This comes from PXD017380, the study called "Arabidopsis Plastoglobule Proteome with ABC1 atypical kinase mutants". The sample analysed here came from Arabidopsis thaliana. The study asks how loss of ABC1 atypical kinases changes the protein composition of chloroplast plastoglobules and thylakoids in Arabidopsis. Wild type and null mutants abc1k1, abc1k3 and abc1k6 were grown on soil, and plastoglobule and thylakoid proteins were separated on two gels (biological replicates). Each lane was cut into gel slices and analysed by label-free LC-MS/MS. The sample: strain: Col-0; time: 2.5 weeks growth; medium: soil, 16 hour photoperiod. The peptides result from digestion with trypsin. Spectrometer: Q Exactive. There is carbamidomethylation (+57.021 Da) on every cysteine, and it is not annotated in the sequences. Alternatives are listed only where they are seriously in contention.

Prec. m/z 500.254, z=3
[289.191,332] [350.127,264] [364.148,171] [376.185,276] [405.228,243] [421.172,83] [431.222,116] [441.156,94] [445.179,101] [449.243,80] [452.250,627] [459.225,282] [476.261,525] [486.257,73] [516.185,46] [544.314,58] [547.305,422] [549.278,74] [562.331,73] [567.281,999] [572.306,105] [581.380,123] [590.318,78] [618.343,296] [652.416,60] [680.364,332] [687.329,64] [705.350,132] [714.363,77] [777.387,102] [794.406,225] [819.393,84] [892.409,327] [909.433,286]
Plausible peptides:
- LFDTIDNLDYAAK (99%)
Monoisotopic mass: 1497.7351 Da | Bonds covered: 7 of 12 | Stretches of unproven order: L1-D3, T4-I5, A11-K13
Peak labels: 567.281 (y5) | 452.250 (y4) | 680.364 (y6) | 289.191 (y3) | 892.409 (y8-NH3) | 909.433 (y8) | 459.225 (b4-H2O) | 376.185 (b3) | 794.406 (y7) | 364.148 (internal-FDT) | 705.350 (b6) | 572.306 (b5-H2O) | 777.387 (y7-NH3) | 819.393 (b7) | 421.172 (internal-DYAA) | 590.318 (b5) | 687.329 (b6-H2O)